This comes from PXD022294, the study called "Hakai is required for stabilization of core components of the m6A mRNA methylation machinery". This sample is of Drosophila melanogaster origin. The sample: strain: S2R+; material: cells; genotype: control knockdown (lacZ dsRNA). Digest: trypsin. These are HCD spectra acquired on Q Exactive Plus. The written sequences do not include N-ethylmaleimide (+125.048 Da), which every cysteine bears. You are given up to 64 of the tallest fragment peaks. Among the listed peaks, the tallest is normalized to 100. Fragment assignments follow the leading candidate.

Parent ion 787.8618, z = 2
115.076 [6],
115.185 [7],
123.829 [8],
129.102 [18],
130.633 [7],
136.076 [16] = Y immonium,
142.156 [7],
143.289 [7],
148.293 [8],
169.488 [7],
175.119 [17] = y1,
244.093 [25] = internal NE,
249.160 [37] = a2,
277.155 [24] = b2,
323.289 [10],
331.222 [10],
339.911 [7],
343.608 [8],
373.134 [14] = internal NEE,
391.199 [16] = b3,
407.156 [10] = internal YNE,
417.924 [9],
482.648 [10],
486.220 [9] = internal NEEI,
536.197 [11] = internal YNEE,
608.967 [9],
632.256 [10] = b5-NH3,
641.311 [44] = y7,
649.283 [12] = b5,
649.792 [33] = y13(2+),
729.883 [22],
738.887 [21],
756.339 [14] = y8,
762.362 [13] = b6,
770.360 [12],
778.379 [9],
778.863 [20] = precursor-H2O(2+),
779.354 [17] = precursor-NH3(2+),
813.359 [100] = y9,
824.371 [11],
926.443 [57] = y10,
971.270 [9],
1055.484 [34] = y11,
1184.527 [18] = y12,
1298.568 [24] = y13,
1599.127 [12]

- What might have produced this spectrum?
  * IYNEEIGDGGGHSAR 99%

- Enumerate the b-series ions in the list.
  b2, b3, b5 and b6.

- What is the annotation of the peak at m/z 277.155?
  The signal at m/z 277.155 is annotated b2: the first 2 residues (IY), charge 1+.

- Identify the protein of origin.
  RNA helicase aquarius (salsa, Q7KSN8), residues 63 to 77.

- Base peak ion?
  Peak at m/z 813.359, assigned y9: the last 9 residues (GDGGGHSAR), charge 1+.